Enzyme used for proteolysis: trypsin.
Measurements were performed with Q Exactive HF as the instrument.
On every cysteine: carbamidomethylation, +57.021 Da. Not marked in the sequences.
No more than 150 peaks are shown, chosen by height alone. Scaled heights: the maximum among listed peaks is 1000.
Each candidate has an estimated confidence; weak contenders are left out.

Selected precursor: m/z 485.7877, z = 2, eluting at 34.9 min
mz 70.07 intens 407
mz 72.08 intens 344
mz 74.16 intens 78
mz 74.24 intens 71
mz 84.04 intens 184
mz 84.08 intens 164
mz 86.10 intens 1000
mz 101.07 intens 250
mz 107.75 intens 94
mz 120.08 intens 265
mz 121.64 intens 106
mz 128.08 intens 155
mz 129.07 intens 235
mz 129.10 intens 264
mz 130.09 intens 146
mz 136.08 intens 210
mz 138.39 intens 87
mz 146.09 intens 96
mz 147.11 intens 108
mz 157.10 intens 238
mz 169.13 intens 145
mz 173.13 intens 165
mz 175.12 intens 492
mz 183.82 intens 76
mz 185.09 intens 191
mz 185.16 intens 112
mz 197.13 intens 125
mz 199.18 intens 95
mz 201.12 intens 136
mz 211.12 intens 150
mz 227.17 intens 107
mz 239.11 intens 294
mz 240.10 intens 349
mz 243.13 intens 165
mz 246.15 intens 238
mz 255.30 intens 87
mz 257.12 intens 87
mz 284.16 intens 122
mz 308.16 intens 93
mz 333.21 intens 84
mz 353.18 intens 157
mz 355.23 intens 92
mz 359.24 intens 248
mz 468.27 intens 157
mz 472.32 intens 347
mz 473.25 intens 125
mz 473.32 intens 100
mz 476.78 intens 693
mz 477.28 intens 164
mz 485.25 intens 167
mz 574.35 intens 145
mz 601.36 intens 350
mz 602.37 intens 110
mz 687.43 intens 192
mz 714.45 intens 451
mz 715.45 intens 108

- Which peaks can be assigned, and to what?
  {"175.12": "y_1 +R", "246.15": "y_2 +A", "359.24": "y_3 +I", "472.32": "y_4 +I", "601.36": "y_5 +E", "714.45": "y_6 +L", "257.12": "b_2 +QQ", "239.11": "b_2-H2O", "240.10": "b_2-NH3", "353.18": "b_3-NH3", "101.07": "a_1", "476.78": "p-H2O 2+", "477.28": "p-NH3 2+", "199.18": "int II-CO", "227.17": "int II", "243.13": "int LE", "84.04": "Imm-E-H2O", "86.10": "Imm-L/I", "473.32": "y_4 M+1", "602.37": "y_5 M+1", "715.45": "y_6 M+1"}

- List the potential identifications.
  QQLEIIAR, probability 0.99

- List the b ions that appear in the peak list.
  b2.

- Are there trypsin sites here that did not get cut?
  Zero missed sites.

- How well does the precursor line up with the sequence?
  The m/z calculates to 485.7876, so the error is +0.1 ppm.